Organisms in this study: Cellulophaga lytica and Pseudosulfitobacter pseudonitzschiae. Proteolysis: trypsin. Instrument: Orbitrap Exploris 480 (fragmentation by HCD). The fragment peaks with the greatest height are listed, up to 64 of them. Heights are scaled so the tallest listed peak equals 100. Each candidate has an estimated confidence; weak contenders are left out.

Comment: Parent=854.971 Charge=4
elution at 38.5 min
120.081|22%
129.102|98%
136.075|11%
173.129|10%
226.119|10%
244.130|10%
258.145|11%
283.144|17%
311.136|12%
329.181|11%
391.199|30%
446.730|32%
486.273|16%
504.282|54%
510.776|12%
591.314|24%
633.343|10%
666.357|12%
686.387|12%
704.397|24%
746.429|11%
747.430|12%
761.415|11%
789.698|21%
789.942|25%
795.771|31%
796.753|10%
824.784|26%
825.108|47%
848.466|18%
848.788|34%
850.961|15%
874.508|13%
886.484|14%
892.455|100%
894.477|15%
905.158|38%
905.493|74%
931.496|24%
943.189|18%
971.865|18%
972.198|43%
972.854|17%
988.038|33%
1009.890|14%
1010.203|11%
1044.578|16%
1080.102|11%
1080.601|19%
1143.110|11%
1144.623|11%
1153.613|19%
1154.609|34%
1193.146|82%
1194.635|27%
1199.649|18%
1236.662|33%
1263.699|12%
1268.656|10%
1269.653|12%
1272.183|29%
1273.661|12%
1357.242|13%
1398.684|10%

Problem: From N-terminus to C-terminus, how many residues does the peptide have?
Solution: It contains 31 residues.

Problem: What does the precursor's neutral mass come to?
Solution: In daltons, 3415.855, from (m/z − 1.00728) × 4.

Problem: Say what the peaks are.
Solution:
imm. F: 120.081
imm. Y: 136.075
b4-17^2: 244.130
internal-SIG: 258.145
internal-TIN: 329.181
b3: 391.199
y7^2: 446.730
b4-18: 486.273
b4: 504.282
y8^2: 510.776
b5: 591.314
y5: 666.357
b6-18: 686.387
b6: 704.397
b7: 761.415
y21^3: 795.771
y22^3: 824.784
y23^3: 848.466
b8: 874.508
y7: 892.455
y25^3: 905.158
y25^3 M+1: 905.493
y16^2: 931.496
y27^3: 971.865
y27^3 M+1: 972.198
y17^2: 988.038
y18^2: 1044.578
y19^2: 1080.102
y19^2 M+1: 1080.601
y20^2: 1144.623
y21^2: 1193.146
y22^2: 1236.662
y23^2: 1272.183
y25^2: 1357.242

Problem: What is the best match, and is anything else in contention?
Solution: FDKISIGLASPEAILAESRGEVLKPETINYR - 99%